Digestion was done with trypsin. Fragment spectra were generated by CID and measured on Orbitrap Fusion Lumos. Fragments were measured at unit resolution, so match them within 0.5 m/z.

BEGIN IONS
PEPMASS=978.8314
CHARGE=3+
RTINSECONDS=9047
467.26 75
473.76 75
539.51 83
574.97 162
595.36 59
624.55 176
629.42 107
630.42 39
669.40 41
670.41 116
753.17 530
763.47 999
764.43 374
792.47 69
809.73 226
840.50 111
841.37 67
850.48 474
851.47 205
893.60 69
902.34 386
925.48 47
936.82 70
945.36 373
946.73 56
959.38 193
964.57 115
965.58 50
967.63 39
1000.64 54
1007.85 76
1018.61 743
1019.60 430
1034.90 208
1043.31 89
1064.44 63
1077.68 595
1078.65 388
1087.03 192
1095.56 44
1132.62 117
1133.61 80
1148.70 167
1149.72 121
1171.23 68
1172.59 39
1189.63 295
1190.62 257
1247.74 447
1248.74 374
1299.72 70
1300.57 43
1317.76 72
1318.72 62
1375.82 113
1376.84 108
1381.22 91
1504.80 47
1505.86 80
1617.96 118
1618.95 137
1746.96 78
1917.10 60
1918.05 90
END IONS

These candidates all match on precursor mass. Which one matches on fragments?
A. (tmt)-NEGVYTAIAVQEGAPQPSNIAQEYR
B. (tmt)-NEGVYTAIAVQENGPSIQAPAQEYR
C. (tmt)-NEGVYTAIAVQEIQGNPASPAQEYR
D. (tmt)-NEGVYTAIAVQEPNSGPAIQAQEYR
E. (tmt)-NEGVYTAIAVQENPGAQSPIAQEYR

C: (tmt)-NEGVYTAIAVQEIQGNPASPAQEYR.

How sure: confident, 99%
Peak annotations: 467.26 y3+; 539.51 b8++; 574.97 b9++; 595.36 y4+; 624.55 b10++; 629.42 b4+; 630.42 b4+ iso1; 753.17 b12++; 763.47 y6+; 764.43 y6+ iso1; 792.47 b5+; 809.73 b13++; 850.48 y7+; 851.47 y7+ iso1; 893.60 b6+; 902.34 b15++; 959.38 b16++; 964.57 b7+; 965.58 b7+ iso1; 1000.64 y9-H2O+; 1007.85 b17++; 1018.61 y9+; 1019.60 y9+ iso1; 1043.31 b18++; 1077.68 b8+; 1078.65 b8+ iso1; 1087.03 b19++; 1132.62 y10+; 1133.61 y10+ iso1; 1148.70 b9+; 1149.72 b9+ iso1; 1172.59 y11-NH3+; 1189.63 y11+; 1190.62 y11+ iso1; 1247.74 b10+; 1248.74 b10+ iso1; 1317.76 y12+; 1318.72 y12+ iso1; 1375.82 b11+; 1376.84 b11+ iso1; 1504.80 b12+; 1617.96 b13+; 1618.95 b13+ iso1; 1917.10 b16+